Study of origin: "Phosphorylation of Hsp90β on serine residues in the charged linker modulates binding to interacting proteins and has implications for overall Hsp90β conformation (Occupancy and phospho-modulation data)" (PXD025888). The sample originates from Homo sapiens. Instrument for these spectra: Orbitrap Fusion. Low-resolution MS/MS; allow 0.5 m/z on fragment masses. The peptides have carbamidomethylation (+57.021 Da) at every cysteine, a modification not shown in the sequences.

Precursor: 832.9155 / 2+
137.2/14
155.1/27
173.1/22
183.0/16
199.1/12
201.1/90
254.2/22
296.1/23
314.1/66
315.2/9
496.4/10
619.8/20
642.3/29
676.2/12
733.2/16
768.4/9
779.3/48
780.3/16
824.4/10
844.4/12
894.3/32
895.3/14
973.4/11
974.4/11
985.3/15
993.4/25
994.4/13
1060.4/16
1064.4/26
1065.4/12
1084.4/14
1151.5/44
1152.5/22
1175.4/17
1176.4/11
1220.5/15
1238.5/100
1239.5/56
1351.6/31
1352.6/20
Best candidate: EALLSSAVDHGSDEVK[Label:13C(6)15N(2)]
Confidence in the match: confident, 99%
Mods: a heavy SILAC label on K16 | Elemental formula: C63[13C]6H113N17[15N]2O28 | Monoisotopic mass: 1663.8144 Da | Error: +1.2 ppm | Bonds covered: 12 of 15 | Measured neutral mass: 1663.816 Da
Labelled peaks:
137.2/14 "?"
155.1/27 "y1+"
173.1/22 "a2+"
183.0/16 "b2-H2O+"
199.1/12 "?"
201.1/90 "b2+"
254.2/22 "y2+"
296.1/23 "b3-H2O+"
314.1/66 "b3+"
315.2/9 "?"
496.4/10 "b5-H2O+"
619.8/20 "y12++"
642.3/29 "y6+"
676.2/12 "y13++"
733.2/16 "y14++"
768.4/9 "y15++"
779.3/48 "y7+"
780.3/16 "y7+ iso1"
824.4/10 "?"
844.4/12 "?"
894.3/32 "y8+"
895.3/14 "y8+ iso1"
973.4/11 "?"
974.4/11 "?"
985.3/15 "?"
993.4/25 "y9+"
994.4/13 "y9+ iso1"
1060.4/16 "?"
1064.4/26 "y10+"
1065.4/12 "y10+ iso1"
1084.4/14 "?"
1151.5/44 "y11+"
1152.5/22 "y11+ iso1"
1175.4/17 "?"
1176.4/11 "?"
1220.5/15 "y12-H2O+"
1238.5/100 "y12+"
1239.5/56 "y12+ iso1"
1351.6/31 "y13+"
1352.6/20 "y13+ iso1"